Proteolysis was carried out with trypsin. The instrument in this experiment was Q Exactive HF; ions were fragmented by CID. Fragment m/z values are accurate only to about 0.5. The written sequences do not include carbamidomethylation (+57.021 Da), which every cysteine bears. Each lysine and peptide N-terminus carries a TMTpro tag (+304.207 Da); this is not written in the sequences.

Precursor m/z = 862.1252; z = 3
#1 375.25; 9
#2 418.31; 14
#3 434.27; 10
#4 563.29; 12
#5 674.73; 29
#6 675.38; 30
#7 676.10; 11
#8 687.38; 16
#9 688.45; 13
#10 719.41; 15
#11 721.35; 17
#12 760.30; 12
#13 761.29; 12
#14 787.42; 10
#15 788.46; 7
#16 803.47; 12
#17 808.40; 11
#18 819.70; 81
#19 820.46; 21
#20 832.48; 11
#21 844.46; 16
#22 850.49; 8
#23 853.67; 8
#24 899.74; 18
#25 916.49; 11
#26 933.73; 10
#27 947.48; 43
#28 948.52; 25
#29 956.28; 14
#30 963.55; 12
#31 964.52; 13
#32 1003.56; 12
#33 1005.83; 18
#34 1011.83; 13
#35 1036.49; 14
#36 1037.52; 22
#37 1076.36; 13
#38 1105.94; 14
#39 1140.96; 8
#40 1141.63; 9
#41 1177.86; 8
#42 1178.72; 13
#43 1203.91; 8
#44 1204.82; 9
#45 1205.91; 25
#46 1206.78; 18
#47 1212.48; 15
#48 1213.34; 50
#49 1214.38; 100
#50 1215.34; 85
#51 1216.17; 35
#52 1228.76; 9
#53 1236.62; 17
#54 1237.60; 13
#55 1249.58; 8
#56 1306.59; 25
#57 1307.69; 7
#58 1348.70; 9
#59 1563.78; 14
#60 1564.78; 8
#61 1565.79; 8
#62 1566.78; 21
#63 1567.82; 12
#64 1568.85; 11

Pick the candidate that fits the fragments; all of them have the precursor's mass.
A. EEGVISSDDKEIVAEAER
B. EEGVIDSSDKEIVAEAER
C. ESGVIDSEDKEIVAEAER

Option B: EEGVIDSSDKEIVAEAER. Totals of matched b and y ions: 19 for A, 21 for B and 15 for C.

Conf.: 99%
Fragment assignments: {"y3": 375.25, "y7": 787.42, "y8": 916.49, "y9": 1348.70, "y9^2+": 675.38, "y12^2+": 819.70, "y14^2+": 933.73, "y16^2+": 1011.83, "y17^2+": 1076.36, "b1": 434.27, "b2": 563.29, "b4": 719.41, "b5": 832.48, "b6": 947.48, "b9": 1236.62, "b11^2+": 899.74, "b12^2+": 956.28, "b13^2+": 1005.83, "b15^2+": 1105.94, "b16^2+": 1140.96, "b17^2+": 1205.91, "b6 isotope": 948.52, "b9 isotope": 1237.60}